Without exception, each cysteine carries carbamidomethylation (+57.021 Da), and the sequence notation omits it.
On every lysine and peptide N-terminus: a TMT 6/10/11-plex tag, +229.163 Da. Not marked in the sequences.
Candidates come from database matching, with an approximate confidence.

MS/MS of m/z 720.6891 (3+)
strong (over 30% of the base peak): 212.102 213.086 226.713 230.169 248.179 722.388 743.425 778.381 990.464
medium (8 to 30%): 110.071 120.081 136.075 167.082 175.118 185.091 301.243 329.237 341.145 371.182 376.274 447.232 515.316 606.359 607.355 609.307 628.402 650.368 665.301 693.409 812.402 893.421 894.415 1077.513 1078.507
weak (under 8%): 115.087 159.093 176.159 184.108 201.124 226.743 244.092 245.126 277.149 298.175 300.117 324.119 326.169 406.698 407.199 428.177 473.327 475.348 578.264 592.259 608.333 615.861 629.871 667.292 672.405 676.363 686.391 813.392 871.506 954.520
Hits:
- VWLDPNESPDISMANSR: very high
PTMs: only the fixed ones
Chemical formula: C90[13C]4H147N24[15N]O31S
Error: -3.0 ppm
Matched intensity: 44%
Bonds covered: 11 of 16
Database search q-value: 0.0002
Organism: Arabidopsis thaliana
Residues the ladder does not order: P5-N6, E7-S8, P9-D10, A14-S16
Peaks accounted for:
m/z 743.425: b4
m/z 230.169: tag ion
m/z 990.464: y9
m/z 778.381: y7
m/z 665.301: y6
m/z 329.237: b1
m/z 515.316: b2
m/z 628.402: b3
m/z 175.118: y1
m/z 301.243: a1
m/z 341.145: int. PNE
m/z 447.232: y4
m/z 954.520: b6
m/z 578.264: y5
m/z 300.117: int. SPD
m/z 326.169: int. LDP
m/z 159.093: imm(W)
m/z 428.177: int. PNES
m/z 245.126: y2-NH3

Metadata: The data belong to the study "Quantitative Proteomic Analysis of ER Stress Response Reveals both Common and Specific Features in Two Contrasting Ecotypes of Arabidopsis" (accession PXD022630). The sample material stems from Arabidopsis thaliana. Enzymatic digestion was performed using trypsin. Fragmentation: HCD; instrument: Q Exactive.